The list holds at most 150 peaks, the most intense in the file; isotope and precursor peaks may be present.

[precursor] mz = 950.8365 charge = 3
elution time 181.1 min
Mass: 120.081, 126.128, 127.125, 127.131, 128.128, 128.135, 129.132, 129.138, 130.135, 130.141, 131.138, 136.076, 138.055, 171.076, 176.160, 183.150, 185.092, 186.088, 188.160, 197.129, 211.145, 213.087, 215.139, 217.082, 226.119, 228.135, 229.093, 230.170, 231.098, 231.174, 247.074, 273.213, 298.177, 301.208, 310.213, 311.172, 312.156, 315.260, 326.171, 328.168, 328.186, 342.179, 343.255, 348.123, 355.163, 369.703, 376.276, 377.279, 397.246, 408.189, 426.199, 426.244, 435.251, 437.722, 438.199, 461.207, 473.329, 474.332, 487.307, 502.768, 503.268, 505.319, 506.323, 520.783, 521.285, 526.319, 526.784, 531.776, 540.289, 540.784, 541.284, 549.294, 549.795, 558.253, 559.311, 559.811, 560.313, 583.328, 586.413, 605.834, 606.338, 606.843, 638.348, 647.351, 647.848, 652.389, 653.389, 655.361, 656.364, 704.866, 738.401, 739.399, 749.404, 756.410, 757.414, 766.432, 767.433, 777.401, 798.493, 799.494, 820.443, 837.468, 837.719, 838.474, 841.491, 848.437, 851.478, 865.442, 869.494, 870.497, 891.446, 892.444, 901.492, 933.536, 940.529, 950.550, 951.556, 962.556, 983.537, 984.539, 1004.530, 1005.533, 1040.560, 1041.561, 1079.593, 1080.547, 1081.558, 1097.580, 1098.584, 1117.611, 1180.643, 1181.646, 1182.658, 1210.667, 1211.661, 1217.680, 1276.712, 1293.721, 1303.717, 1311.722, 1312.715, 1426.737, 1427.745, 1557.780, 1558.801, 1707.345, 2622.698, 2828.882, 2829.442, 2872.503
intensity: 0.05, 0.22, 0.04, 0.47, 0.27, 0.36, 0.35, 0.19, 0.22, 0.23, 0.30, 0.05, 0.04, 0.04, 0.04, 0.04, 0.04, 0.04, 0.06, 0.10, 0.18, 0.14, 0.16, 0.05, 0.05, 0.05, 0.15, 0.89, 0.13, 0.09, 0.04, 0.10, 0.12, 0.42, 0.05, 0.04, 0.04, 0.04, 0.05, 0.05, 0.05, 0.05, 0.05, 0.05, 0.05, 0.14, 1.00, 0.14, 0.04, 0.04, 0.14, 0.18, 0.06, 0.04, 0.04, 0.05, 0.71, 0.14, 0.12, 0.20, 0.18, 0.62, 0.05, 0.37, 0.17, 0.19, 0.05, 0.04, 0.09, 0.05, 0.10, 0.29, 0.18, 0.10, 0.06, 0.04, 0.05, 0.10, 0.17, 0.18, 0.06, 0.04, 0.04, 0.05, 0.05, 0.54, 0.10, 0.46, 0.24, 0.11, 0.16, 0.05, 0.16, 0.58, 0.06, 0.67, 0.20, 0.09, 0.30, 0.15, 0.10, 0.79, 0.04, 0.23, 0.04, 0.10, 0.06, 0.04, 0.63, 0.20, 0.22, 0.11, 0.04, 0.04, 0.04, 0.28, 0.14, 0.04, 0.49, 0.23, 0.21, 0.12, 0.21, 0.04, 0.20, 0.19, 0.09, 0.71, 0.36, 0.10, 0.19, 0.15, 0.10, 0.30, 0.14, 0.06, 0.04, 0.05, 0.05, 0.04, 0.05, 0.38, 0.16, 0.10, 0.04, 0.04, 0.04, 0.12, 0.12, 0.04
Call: (+229.16)-APQETLNGGITDMLTELANFEK(+229.16) - very strong
Modifications: a TMT 6/10/11-plex tag on the N-terminus and a TMT 6/10/11-plex tag on K22
Molecular formula: C119[13C]8H206N28[15N]2O41S
Calculated monoisotopic mass: 2849.4887 Da
Matched intensity: 68%
Bond coverage: 19 of 21
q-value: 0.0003
Peak assignments: 120.081 imm(F), 126.128 tag reporter, 127.125 tag reporter, 127.131 tag reporter, 128.128 tag reporter, 128.135 tag reporter, 129.132 tag reporter, 129.138 tag reporter, 130.135 tag reporter, 130.141 tag reporter, 131.138 tag reporter, 186.088 internal-AN, 197.129 internal-TL-H2O, 213.087 internal-ET-H2O, 215.139 internal-TL, 217.082 internal-TD, 226.119 internal-PQ, 228.135 internal-LN, 229.093 internal-NGG, 230.170 tag ion, 231.098 internal-ET, 231.174 tag ion+i, 247.074 internal-DM, 273.213 a1, 301.208 b1, 342.179 internal-LNGG, 348.123 internal-TDM, 355.163 internal-PQE, 376.276 y1, 377.279 y1+i, 461.207 internal-ITDM, 487.307 y2-H2O, 505.319 y2, 506.323 y2+i, 526.319 b3, 652.389 y3, 653.389 y3+i, 655.361 b4, 656.364 b4+i, 738.401 b5-H2O, 739.399 b5-H2O+i, 749.404 y4-NH3, 756.410 b5, 757.414 b5+i, 766.432 y4, 767.433 y4+i, 820.443 y5-NH3, 837.468 y5, 838.474 y5+i, 851.478 b6-H2O, 869.494 b6, 870.497 b6+i, 983.537 b7, 984.539 b7+i, 1040.560 b8, 1041.561 b8+i, 1079.593 y7, 1080.547 b9-NH3, 1081.558 b9-NH3+i, 1097.580 b9, 1098.584 b9+i, 1180.643 y8, 1181.646 y8+i, 1182.658 y8+2i, 1210.667 b10, 1211.661 b10+i, 1276.712 y9-NH3, 1293.721 y9, 1311.722 b11, 1312.715 b11+i, 1426.737 b12, 1427.745 b12+i, 1557.780 b13

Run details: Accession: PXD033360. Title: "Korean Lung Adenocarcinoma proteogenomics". Sample: Homo sapiens. Cleaved with trypsin. Acquisition details: instrument Q Exactive, fragmentation HCD.